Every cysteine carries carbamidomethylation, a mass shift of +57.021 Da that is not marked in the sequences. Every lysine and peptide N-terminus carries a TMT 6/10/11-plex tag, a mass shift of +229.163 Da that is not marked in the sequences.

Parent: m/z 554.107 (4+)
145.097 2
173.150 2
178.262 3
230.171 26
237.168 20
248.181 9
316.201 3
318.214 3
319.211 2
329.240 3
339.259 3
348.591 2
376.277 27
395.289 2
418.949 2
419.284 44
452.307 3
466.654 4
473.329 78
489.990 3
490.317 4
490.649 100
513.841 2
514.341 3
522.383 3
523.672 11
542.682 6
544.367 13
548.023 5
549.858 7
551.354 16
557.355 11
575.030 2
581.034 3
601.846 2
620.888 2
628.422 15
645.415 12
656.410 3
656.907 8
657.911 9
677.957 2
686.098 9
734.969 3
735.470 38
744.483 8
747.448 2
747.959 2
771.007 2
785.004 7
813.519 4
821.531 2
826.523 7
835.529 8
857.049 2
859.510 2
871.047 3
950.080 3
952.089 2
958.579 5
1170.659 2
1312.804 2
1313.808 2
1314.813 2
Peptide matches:
  VKKPDVDVTAPK - 0.99
Theoretical neutral mass: 2212.3966 Da | Bond coverage: 9 of 11 | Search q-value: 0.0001 | Measured neutral mass: 2212.399 Da | Stretches of unproven order: P4-D5
Matched peaks: y1 +K 376.277; y2 +P 473.329; y2++ 237.168; y3 +A 544.367; y4 +T 645.415; y5 +V 744.483; y6 +D 859.510; y7 +V 958.579; y9 +PD 1170.659; b1 +V 329.240; b3++ +KK 522.383; b3+++ 348.591; b5++ +PD 628.422; b5+++ 419.284; b6++ +V 677.957; b6+++ 452.307; b7++ +D 735.470; b7+++ 490.649; b8++ +V 785.004; b8+++ 523.672; b9++ +T 835.529; b9+++ 557.355; b10++ +A 871.047; b10+++ 581.034; b9-H2O++ 826.523; tag ion 230.171

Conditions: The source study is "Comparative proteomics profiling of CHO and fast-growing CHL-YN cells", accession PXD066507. Sample source (organism): Cricetulus griseus. The sample: tmt channels: CHO-K1-IgG cells, CHL-YN-IgG cells, lung tissue (triplicates); fraction: 24. Peptides were produced with trypsin as the protease. The instrument in this experiment was Orbitrap Fusion Lumos; ions were fragmented by HCD.